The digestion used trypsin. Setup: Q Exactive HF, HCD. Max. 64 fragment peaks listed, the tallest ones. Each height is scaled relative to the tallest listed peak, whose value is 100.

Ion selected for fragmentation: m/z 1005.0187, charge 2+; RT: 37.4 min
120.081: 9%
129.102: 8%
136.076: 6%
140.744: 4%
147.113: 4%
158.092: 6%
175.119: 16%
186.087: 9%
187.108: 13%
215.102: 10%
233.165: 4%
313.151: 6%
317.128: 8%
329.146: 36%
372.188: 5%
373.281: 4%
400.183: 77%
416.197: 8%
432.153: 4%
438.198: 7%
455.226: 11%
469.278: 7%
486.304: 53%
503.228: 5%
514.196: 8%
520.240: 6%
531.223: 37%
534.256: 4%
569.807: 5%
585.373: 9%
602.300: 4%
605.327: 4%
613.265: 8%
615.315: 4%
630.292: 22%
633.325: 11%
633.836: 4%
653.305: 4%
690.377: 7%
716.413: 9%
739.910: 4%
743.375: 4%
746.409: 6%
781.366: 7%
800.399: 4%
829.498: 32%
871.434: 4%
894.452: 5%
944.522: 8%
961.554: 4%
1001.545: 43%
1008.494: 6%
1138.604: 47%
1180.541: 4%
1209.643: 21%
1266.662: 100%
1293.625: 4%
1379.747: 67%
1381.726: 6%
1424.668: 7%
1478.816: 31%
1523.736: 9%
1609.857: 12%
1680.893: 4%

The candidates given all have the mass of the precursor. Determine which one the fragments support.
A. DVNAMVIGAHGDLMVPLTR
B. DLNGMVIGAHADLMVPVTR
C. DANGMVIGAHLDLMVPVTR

A, DVNAMVIGAHGDLMVPLTR. How many b and y ions match? 32 for A, 20 for B and 1 for C.

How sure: 0.99
Annotated peaks: y(1)-NH3 (158.09) | y(1) (175.12) | internal NA (186.09) | a(2) (187.11) | b(2) (215.10) | internal NAM (317.13) | b(3) (329.15) | a(4) (372.19) | b(4) (400.18) | internal VNAM (416.20) | y(4)-NH3 (469.28) | y(4) (486.30) | a(5) (503.23) | b(5)-NH3 (514.20) | b(5) (531.22) | y(10) 2+ (569.81) | y(5) (585.37) | a(6) (602.30) | y(11) 2+ (605.33) | b(6)-NH3 (613.27) | b(6) (630.29) | y(12) 2+ (633.84) | y(13) 2+ (690.38) | y(6) (716.41) | y(14) 2+ (739.91) | b(7) (743.38) | b(8) (800.40) | y(7) (829.50) | b(9) (871.43) | y(8) (944.52) | y(9) (1001.55) | b(10) (1008.49) | y(10) (1138.60) | b(12) (1180.54) | y(11) (1209.64) | y(12) (1266.66) | b(13) (1293.63) | y(13) (1379.75) | b(14) (1424.67) | y(14) (1478.82) | b(15) (1523.74) | y(15) (1609.86) | y(16) (1680.89)